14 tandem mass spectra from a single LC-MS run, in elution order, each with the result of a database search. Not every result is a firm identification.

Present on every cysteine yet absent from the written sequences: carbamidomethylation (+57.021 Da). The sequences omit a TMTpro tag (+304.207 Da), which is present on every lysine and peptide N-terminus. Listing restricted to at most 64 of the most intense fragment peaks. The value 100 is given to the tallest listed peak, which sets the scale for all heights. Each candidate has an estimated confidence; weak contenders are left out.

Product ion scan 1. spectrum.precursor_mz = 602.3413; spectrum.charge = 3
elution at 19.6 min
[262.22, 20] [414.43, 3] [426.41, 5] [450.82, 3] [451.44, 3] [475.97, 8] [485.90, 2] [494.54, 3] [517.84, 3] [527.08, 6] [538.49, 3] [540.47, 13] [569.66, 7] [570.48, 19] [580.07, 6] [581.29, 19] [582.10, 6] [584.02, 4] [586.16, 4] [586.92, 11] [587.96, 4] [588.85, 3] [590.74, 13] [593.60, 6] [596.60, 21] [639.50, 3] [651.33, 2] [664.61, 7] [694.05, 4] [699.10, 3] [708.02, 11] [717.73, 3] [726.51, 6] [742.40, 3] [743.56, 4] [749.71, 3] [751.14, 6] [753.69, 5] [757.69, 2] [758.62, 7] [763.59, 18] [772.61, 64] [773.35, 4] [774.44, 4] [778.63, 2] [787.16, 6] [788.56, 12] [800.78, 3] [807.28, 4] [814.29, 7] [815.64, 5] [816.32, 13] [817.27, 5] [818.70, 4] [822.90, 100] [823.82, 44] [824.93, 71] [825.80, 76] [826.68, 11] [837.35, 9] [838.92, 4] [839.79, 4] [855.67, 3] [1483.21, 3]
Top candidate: NKVETFSESR (confidence 0.99)
Monoisotopic mass: 1803.9976 Da; Protein's organism: Homo sapiens
Annotated peaks:
262.22	y2
426.41	b2++
475.97	b3++
540.47	b4++
590.74	b5++
596.60	precursor-H2O+++
664.61	b6++
694.05	y9++
708.02	b7++
726.51	y6
763.59	b8-H2O++
772.61	b8++
816.32	b9++
837.35	y7-H2O

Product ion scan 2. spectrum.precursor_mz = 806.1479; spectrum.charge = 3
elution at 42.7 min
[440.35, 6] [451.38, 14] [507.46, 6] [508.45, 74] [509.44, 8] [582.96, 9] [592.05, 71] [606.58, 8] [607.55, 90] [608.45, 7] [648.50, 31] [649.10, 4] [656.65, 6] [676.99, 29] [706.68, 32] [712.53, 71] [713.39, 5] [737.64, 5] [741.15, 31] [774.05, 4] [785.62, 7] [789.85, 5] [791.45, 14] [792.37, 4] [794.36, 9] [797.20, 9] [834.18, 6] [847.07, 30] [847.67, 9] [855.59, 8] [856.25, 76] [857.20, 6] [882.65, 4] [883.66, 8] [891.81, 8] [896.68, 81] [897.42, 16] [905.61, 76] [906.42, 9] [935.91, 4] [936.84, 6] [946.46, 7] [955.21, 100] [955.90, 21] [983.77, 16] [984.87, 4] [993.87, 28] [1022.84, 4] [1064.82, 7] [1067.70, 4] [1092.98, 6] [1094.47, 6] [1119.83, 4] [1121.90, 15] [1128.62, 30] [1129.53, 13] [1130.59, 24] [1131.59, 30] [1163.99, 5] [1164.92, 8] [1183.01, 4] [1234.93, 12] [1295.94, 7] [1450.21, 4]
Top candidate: KAASTDLGAGETVVGK (confidence 0.99)
Monoisotopic mass: 2415.4155 Da; Protein's organism: Homo sapiens
Annotated peaks:
451.38	y1
508.45	y2
509.44	y2 M+1
592.05	b6++
607.55	y3
608.45	y3 M+1
648.50	b7++
676.99	b8++
706.68	y4
712.53	b9++
737.64	b1
741.15	b10++
856.25	b12++
896.68	b13-H2O++
905.61	b13++
936.84	y6
955.21	b14++
983.77	b15++
993.87	y7
1064.82	y8
1067.70	b5
1121.90	y9
1164.92	b6-H2O
1183.01	b6
1234.93	y10
1295.94	b7

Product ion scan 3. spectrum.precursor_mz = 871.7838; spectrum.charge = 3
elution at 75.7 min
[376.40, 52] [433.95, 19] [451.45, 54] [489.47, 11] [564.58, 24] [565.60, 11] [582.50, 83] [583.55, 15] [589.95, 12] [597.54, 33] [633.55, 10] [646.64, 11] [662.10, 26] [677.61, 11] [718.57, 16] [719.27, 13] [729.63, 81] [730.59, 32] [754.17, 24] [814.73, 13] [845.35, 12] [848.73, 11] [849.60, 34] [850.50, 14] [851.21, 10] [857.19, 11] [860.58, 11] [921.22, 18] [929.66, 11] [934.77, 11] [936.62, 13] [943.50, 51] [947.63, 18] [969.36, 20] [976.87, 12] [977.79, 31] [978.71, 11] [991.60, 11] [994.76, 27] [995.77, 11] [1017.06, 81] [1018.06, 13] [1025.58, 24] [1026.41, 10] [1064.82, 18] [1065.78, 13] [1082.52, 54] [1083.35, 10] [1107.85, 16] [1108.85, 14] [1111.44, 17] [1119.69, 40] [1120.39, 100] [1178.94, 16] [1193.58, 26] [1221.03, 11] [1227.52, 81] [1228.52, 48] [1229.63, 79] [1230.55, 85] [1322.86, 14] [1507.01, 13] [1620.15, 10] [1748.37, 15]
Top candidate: APCSESQEELALQHFMK (confidence 0.99)
Monoisotopic mass: 2612.3224 Da; Protein's organism: Homo sapiens
Annotated peaks:
376.40	b1
433.95	y4++
451.45	y1
564.58	y2-H2O
565.60	y2-H2O M+1
582.50	y2
583.55	y2 M+1
589.95	y7++
597.54	b8++
633.55	b3
646.64	y8++
662.10	b9++
718.57	b10++
729.63	y3
730.59	y3 M+1
754.17	b11++
849.60	b5
850.50	b5 M+1
936.62	b6
947.63	y13++
994.76	y5
995.77	y5 M+1
1064.82	b7
1065.78	b7 M+1
1107.85	y6
1108.85	y6 M+1
1119.69	y16++
1178.94	y7
1193.58	b8
1322.86	b9
1507.01	b11

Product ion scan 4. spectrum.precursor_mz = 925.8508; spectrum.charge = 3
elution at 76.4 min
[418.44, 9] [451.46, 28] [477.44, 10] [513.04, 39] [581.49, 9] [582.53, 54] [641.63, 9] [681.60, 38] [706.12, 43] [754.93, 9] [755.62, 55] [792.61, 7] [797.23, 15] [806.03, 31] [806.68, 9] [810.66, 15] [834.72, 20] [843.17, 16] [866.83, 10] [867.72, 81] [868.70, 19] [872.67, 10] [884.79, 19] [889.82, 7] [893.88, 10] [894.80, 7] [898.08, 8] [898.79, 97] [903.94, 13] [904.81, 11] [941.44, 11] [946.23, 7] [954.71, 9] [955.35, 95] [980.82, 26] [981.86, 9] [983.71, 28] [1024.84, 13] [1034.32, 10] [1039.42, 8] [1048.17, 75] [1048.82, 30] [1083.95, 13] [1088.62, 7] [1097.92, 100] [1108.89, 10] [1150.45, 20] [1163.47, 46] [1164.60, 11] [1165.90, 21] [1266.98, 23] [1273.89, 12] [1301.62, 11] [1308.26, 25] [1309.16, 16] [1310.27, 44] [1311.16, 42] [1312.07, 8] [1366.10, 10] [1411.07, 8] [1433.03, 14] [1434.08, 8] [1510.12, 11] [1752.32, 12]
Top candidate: GDKDGSLEVTGQLGEVMK (confidence 0.99)
Monoisotopic mass: 2774.5306 Da; Protein's organism: Homo sapiens
Annotated peaks:
451.46	y1
477.44	b2
513.04	b4++
582.53	y2
641.63	b7++
681.60	y3
706.12	b8++
755.62	b9++
792.61	y4-H2O
797.23	b10-H2O++
810.66	y4
834.72	b11++
867.72	y5
868.70	y5 M+1
889.82	b12-H2O++
898.79	b12++
946.23	b13-H2O++
955.35	b13++
980.82	y6
981.86	y6 M+1
983.71	b14++
1024.84	b4
1039.42	b15-H2O++
1048.17	b15++
1088.62	b16-H2O++
1097.92	b16++
1108.89	y7
1150.45	y16++
1163.47	b17++
1165.90	y8
1266.98	y9
1366.10	y10
1411.07	b8
1510.12	b9

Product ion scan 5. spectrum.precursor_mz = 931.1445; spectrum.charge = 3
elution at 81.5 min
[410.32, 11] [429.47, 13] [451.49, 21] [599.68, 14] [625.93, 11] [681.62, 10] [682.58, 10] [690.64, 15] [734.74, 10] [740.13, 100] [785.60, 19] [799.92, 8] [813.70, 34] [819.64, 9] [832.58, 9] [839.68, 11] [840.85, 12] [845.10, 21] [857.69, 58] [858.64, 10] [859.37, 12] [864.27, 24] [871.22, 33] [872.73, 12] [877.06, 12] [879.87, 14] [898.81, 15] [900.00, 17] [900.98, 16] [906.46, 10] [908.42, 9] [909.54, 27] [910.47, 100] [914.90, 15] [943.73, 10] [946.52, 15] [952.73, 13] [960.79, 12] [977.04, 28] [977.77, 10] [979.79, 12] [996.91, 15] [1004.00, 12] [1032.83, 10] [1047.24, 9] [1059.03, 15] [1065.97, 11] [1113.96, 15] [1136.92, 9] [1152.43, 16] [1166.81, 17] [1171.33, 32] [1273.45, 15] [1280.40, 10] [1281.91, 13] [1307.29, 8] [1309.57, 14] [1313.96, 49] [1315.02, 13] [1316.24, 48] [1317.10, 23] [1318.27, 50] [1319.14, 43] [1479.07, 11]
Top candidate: RDGADGFVQLDPLCASPGAAVGASR (confidence 0.90)
Monoisotopic mass: 2790.4044 Da; Protein's organism: Homo sapiens
Annotated peaks:
410.32	b5++
625.93	b9++
682.58	b10++
740.13	b11++
785.60	y9
845.10	b13++
859.37	b6-NH3
943.73	y11
960.79	b15++
1004.00	b16++
1152.43	b20++
1309.57	b24++
1313.96	y14
1315.02	y14 M+1

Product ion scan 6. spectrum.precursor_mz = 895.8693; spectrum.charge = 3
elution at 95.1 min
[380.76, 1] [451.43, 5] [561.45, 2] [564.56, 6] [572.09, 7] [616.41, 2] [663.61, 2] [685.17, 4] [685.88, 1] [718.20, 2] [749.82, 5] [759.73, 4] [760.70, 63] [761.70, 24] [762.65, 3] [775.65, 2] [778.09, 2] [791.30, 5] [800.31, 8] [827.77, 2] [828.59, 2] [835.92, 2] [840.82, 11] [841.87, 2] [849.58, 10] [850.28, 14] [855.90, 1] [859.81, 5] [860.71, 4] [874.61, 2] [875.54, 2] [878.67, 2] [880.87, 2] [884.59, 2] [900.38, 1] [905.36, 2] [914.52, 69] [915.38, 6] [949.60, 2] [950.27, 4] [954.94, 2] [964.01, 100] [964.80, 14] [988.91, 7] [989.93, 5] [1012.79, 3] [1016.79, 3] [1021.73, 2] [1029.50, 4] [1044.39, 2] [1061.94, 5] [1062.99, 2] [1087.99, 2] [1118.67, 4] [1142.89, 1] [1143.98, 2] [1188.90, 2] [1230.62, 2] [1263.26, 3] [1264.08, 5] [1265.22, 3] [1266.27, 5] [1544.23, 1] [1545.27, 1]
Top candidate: LKYEPEETVEVPVLK (confidence 0.99)
Monoisotopic mass: 2684.5822 Da; Protein's organism: Homo sapiens
Annotated peaks:
451.43	y1
564.56	y2
572.09	b4++
663.61	y3
685.17	b6++
749.82	b7++
760.70	y4
761.70	y4 M+1
800.31	b8++
840.82	b9-H2O++
849.58	b9++
859.81	y5
964.01	b11++
988.91	y6
989.93	y6 M+1
1061.94	b13++
1087.99	y7
1188.90	y8

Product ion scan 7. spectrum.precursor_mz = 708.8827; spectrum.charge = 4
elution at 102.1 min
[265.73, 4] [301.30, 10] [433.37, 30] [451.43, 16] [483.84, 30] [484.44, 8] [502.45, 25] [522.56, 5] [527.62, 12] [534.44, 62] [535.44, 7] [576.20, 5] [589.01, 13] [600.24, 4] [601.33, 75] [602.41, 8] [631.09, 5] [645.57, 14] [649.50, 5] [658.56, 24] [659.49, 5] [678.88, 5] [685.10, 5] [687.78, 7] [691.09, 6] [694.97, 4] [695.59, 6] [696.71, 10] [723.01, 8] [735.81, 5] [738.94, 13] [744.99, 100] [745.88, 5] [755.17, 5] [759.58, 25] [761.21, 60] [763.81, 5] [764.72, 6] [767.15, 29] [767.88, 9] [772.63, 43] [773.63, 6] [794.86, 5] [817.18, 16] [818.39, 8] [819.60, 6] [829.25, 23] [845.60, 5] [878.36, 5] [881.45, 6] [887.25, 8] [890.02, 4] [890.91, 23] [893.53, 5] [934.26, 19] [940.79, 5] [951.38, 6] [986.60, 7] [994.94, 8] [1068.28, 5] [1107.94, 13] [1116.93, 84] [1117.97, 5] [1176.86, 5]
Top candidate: QPAPFSDEIEVDFSKPYVR (confidence 0.98)
Monoisotopic mass: 2831.4991 Da; Protein's organism: Homo sapiens
Annotated peaks:
301.30	b3++
433.37	b1
483.84	y5++
502.45	a2
527.62	y6++
534.44	y4
535.44	y4 M+1
589.01	b8++
601.33	b3
602.41	b3 M+1
645.57	b9++
658.56	y8++
744.99	y16+++
759.58	b11++
772.63	y10++
817.18	b12++
829.25	y11++
845.60	b5
890.91	b13++
893.53	y12++
934.26	b14++
1068.28	y15++
1116.93	y16++

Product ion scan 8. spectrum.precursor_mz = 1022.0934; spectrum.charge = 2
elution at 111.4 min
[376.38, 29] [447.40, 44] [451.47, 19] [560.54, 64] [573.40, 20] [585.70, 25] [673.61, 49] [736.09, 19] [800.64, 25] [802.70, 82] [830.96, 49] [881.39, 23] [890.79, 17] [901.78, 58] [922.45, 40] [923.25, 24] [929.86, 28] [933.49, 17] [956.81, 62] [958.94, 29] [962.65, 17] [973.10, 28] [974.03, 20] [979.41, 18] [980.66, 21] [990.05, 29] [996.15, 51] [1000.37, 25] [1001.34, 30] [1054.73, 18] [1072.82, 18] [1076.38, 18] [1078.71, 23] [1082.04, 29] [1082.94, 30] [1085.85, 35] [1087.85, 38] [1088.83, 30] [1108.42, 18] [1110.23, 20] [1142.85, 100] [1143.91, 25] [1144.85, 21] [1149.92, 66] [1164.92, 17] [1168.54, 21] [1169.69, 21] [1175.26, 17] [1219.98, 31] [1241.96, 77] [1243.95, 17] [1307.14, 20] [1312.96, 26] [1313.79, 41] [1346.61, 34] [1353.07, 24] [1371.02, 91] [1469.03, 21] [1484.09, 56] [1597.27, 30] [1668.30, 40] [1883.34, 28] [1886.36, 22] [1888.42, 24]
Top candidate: AALIEVGEGVNLSTIPR (confidence 0.99)
Monoisotopic mass: 2042.1696 Da; Protein's organism: Homo sapiens
Annotated peaks:
376.38	b1
447.40	b2
560.54	b3
673.61	b4
800.64	y7
802.70	b5
901.78	b6
956.81	y9
958.94	b7
1085.85	y10
1087.85	b8
1088.83	b8 M+1
1142.85	y11
1143.91	y11 M+1
1241.96	y12
1243.95	b10
1371.02	y13
1484.09	y14
1597.27	y15
1668.30	y16

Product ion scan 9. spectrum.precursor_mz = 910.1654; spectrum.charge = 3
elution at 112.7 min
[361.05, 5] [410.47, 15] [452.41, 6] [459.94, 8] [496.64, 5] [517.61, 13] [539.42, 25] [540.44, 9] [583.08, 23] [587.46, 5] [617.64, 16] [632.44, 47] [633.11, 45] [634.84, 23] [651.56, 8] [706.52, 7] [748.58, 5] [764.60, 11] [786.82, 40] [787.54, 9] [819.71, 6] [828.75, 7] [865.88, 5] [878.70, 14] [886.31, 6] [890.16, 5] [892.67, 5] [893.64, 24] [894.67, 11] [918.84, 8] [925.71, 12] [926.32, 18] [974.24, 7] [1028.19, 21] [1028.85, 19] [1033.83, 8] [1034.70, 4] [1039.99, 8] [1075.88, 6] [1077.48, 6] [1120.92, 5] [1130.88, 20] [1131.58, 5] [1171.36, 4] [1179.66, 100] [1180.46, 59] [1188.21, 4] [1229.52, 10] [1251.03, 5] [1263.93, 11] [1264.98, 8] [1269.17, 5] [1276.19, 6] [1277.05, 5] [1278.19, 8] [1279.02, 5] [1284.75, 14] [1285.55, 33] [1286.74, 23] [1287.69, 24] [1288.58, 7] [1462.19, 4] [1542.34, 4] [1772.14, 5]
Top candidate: FQALEPNELDFEVGDKIR (confidence 0.99)
Monoisotopic mass: 2727.4729 Da; Protein's organism: Homo sapiens
Annotated peaks:
361.05	y3++
452.41	b1
617.64	b8++
634.84	y8++
651.56	b3
748.58	y10++
764.60	b4
892.67	y5
893.64	b5
894.67	b5 M+1
918.84	y13++ or b13++
974.24	y14-H2O++
1039.99	y15++

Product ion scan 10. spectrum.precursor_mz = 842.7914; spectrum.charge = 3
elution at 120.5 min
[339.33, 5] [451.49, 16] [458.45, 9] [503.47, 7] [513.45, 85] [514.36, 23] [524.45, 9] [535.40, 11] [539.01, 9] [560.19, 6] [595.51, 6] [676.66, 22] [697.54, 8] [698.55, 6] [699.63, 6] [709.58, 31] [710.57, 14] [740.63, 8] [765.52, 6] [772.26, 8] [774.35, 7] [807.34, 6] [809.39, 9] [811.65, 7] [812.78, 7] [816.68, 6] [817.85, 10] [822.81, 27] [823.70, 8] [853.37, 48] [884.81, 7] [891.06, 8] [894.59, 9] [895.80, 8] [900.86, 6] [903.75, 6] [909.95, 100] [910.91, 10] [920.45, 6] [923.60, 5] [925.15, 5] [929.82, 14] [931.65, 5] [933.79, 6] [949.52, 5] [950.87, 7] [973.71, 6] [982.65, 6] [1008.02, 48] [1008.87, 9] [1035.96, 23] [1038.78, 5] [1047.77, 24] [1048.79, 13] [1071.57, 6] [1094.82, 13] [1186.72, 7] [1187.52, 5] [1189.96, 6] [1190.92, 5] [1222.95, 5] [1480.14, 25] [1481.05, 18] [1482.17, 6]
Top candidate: AELFESLQEQPGALPVPGPSR (confidence 0.90)
Monoisotopic mass: 2525.3450 Da; Protein's organism: Homo sapiens
Annotated peaks:
513.45	y5
514.36	y5 M+1
524.45	y11++
595.51	y6-NH3
676.66	b9++
709.58	y7
710.57	y7 M+1
740.63	b10++
765.52	b4
817.85	b12++
822.81	y8
823.70	y8 M+1
853.37	b13++
894.59	b5
909.95	b14++
950.87	y10
1008.02	b16++
1047.77	y11
1048.79	y11 M+1
1094.82	b7
1222.95	b8
1480.14	b10
1481.05	b10 M+1

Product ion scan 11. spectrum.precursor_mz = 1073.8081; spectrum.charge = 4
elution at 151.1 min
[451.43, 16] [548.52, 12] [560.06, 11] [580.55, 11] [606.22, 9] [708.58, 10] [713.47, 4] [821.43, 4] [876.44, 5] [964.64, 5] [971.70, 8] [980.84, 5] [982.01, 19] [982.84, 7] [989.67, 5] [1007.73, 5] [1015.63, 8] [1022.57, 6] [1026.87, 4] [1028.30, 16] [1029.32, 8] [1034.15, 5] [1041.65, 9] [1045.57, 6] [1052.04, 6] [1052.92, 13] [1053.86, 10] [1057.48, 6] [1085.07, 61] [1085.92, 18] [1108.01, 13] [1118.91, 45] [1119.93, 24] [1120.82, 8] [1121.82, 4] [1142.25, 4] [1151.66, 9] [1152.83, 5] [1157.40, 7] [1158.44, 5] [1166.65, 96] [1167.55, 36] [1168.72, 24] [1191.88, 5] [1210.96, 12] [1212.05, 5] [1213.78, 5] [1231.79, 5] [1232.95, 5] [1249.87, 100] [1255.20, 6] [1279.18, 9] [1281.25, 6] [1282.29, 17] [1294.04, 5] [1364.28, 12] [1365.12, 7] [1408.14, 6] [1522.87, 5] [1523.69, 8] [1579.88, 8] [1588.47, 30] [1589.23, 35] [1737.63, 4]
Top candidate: LHQVWLEPEGMDSDLIYPQGLSM[+15.9949]TLPAELQEK (confidence 0.85)
Monoisotopic mass: 4291.2042 Da; Protein's organism: Homo sapiens
Annotated peaks:
451.43	y1
560.06	y7++
580.55	y2
606.22	b7++
708.58	y3
971.70	b14++
982.01	y15++
1028.30	b15++
1118.91	y7
1157.40	b17-H2O++
1210.96	b7
1212.05	b7 M+1
1213.78	y8-H2O
1231.79	y8
1232.95	y8 M+1

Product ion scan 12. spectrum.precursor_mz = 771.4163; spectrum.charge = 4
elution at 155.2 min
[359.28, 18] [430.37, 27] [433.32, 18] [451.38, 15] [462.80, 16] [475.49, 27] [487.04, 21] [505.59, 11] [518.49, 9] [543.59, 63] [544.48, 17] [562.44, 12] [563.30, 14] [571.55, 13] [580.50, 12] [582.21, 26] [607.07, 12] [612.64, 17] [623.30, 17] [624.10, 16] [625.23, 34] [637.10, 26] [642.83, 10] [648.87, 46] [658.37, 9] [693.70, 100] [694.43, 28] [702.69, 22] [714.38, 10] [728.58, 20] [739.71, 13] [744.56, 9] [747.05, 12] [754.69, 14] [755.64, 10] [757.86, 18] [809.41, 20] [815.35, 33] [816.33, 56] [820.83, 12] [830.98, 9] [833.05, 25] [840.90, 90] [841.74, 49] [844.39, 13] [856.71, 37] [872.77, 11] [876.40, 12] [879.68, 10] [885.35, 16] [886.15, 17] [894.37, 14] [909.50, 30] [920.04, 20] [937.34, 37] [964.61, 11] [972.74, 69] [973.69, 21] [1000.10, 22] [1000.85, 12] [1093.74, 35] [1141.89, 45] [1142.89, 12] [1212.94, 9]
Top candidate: EAPGSLLLCSAPSAAPEALVDSVIAPSR (confidence 0.90)
Monoisotopic mass: 3081.6341 Da; Protein's organism: Homo sapiens
Annotated peaks:
359.28	y3
430.37	y4
505.59	b2
543.59	y5
544.48	y5 M+1
728.58	b5-H2O
840.90	y17++
844.39	y8
856.71	b15-H2O++
876.40	y18++
972.74	b7
973.69	b7 M+1
1212.94	y24++

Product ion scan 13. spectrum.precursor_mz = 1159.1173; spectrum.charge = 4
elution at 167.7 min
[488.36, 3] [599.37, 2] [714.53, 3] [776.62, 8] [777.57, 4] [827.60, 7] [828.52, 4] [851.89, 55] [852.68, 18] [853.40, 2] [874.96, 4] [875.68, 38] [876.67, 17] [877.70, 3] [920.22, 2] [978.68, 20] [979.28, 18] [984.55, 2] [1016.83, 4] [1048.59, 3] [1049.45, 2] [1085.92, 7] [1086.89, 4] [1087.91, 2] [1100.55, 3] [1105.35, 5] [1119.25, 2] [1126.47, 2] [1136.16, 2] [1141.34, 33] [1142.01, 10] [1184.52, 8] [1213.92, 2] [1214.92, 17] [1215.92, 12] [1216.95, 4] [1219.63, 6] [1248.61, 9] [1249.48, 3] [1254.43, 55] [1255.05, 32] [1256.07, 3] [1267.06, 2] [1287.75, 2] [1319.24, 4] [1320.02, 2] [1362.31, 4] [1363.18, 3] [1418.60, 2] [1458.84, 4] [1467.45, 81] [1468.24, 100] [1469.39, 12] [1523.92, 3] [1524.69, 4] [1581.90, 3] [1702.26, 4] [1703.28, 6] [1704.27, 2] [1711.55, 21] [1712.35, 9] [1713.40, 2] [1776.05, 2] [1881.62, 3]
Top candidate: AAAEEVPIEPYNIPLSQAEVIQEGSDVTLVAWGTQVHVIR (confidence 0.60)
Annotated peaks:
776.62	b5
777.57	b5 M+1
851.89	b13++
852.68	y7
875.68	b6
876.67	b6 M+1
978.68	y27+++
1085.92	b8
1086.89	b8 M+1
1214.92	b9
1215.92	b9 M+1
1254.43	y23++

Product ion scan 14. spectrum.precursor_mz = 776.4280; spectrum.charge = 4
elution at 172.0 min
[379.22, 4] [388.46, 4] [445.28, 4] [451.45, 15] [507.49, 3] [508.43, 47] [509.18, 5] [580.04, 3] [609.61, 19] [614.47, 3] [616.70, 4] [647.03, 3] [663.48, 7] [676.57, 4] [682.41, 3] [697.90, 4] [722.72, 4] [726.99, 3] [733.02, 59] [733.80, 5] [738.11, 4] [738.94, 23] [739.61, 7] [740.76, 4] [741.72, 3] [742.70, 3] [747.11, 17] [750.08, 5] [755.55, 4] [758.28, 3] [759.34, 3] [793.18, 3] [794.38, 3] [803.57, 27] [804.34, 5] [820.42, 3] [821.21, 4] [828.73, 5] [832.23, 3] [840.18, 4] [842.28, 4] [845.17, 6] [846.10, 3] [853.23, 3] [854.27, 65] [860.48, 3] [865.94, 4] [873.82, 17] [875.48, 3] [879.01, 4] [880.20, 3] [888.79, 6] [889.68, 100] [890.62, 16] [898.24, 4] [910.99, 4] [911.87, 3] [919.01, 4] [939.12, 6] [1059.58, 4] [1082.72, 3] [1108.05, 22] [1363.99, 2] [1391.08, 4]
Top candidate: DNELLPPPSPSLGSFDPLAELTGK (confidence 0.90)
Monoisotopic mass: 3101.6782 Da; Protein's organism: Homo sapiens
Annotated peaks:
451.45	y1
508.43	y2
609.61	y3
663.48	b3
722.72	y4
889.68	b5
890.62	b5 M+1
1108.05	y19++

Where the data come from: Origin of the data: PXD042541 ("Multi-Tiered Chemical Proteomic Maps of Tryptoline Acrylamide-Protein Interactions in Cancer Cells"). The sample under study is from Homo sapiens. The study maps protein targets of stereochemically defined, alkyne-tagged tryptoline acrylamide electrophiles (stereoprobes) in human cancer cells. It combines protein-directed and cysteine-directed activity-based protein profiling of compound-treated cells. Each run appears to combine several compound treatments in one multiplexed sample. Conditions of this sample: strain: Ramos; material: cells. Proteins were digested with trypsin. The method of fragmentation was CID. Fragment masses are of low resolution, good to about 0.5 m/z.